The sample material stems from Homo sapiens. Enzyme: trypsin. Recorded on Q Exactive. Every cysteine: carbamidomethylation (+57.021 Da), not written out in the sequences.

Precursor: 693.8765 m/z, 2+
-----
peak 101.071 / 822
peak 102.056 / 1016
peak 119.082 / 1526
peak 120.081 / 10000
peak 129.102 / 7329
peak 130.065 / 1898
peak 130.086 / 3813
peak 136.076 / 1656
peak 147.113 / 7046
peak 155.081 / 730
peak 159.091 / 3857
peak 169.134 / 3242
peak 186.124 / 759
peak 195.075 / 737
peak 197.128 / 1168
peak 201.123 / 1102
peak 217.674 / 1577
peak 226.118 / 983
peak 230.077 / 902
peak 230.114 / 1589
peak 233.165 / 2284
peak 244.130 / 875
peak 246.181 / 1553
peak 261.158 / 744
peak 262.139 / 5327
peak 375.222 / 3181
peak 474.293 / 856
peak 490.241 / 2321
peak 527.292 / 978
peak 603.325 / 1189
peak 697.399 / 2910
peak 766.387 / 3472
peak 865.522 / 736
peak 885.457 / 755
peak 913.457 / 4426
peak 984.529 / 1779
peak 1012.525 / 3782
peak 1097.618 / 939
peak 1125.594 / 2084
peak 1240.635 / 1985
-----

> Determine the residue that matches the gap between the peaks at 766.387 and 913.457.
For a gap of 147.070, the match is phenylalanine (F), with residue mass 147.068.

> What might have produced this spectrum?
RAFDLYFVLDK [almost certain]

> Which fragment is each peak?
120.081  imm F
129.102  y(1)-H2O
147.113  y(1)
262.139  y(2)
913.457  b(7)
130.086  y(1)-NH3
1012.525  b(8)
766.387  b(6)
375.222  y(3)
490.241  b(4)
1240.635  b(10)
984.529  a(8)
136.076  imm Y
603.325  b(5)
244.130  y(2)-H2O
474.293  y(4)
885.457  a(7)

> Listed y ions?
y1, y2, y3 and y4.

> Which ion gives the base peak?
m/z 120.081 represents imm F, namely the immonium ion of phenylalanine.